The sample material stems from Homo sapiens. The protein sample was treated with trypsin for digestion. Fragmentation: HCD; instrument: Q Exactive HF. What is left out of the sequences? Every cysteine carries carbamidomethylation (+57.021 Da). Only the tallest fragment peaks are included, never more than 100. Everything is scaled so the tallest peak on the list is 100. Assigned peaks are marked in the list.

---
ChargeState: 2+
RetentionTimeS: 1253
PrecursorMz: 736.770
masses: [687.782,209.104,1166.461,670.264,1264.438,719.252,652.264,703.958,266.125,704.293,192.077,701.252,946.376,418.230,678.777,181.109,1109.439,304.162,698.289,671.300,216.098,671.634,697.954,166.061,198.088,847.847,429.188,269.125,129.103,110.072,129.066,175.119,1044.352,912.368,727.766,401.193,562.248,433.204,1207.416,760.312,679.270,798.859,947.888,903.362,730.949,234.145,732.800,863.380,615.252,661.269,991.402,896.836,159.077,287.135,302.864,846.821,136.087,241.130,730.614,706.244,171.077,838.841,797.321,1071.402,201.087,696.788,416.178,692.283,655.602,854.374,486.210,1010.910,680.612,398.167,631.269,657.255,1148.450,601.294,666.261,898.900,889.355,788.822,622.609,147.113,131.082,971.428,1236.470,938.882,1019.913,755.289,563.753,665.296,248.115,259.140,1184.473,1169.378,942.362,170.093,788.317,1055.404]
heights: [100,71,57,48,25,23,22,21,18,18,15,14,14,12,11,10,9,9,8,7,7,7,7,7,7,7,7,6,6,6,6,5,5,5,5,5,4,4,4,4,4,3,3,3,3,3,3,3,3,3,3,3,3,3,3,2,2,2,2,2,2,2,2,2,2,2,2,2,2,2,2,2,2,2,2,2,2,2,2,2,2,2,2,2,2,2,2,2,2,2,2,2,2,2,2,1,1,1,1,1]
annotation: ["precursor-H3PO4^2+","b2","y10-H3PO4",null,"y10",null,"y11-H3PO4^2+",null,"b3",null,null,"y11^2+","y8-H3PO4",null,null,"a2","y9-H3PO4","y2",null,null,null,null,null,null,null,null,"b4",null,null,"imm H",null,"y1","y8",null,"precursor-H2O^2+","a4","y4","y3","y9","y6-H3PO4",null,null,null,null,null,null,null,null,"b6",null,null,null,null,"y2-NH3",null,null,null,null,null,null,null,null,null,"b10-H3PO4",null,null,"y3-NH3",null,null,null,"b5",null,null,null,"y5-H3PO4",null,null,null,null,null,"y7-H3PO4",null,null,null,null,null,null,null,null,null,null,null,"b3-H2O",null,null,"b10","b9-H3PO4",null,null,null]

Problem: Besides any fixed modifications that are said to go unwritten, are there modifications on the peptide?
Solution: Yes, specifically phosphorylation on S8.

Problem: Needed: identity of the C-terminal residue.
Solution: Arginine [R].

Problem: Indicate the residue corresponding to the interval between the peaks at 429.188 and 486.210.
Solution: The observed gap, 57.022, agrees with the residue mass of glycine (G), 57.021.

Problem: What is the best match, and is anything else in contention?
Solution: AHGYGEES[Phospho]EEER
Reliability: very strong, 99%
Other candidates: none close

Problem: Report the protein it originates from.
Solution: Secretogranin-1 (CHGB, P05060), residues 398 to 409.

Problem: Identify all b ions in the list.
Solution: b2, b3, b4, b5, b6 and b10.

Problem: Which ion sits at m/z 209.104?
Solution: The identity of the m/z 209.104 peak is b2: the first 2 residues (AH), charge 1+.

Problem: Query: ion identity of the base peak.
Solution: The peak at m/z 687.782 is the ion precursor-H3PO4^2+, which here means the whole peptide after loss of phosphoric acid.